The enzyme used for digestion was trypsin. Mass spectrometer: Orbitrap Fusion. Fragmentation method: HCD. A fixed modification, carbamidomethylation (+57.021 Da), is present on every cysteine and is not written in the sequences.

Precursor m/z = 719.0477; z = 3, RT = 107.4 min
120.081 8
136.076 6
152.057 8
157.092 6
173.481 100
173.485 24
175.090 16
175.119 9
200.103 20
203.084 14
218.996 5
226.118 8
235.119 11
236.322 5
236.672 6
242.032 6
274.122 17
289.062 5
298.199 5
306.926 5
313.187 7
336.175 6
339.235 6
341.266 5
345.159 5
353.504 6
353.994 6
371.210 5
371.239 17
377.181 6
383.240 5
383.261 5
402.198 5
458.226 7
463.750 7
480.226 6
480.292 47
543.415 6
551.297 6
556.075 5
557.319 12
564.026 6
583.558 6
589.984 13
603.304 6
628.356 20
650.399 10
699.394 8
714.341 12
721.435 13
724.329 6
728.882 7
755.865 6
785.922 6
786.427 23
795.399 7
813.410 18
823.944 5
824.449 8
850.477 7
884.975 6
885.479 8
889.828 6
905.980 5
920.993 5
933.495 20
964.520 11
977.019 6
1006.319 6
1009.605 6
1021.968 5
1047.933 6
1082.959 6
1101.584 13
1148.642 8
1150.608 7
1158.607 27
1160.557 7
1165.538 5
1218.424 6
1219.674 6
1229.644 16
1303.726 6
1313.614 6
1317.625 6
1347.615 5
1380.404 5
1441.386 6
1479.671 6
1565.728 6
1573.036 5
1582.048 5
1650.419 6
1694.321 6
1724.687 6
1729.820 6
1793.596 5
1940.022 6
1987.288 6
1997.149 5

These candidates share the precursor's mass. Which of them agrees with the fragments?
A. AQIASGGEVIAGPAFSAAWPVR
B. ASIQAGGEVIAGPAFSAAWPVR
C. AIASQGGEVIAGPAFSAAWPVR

The answer is A, AQIASGGEVIAGPAFSAAWPVR.

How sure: high, 99%
Ions assigned: 120.081 Imm-F | 175.119 y1 | 200.103 b2 | 226.118 internal AGP | 313.187 b3 | 371.239 y3 | 377.181 internal AFSA | 551.297 y10(2+) | 557.319 y4 | 628.356 y5 | 699.394 y6 | 714.341 b8 | 785.922 y15(2+) | 786.427 y7 | 795.399 b9-H2O | 813.410 b9 | 933.495 y8 | 1101.584 y10 | 1158.607 y11 | 1229.644 y12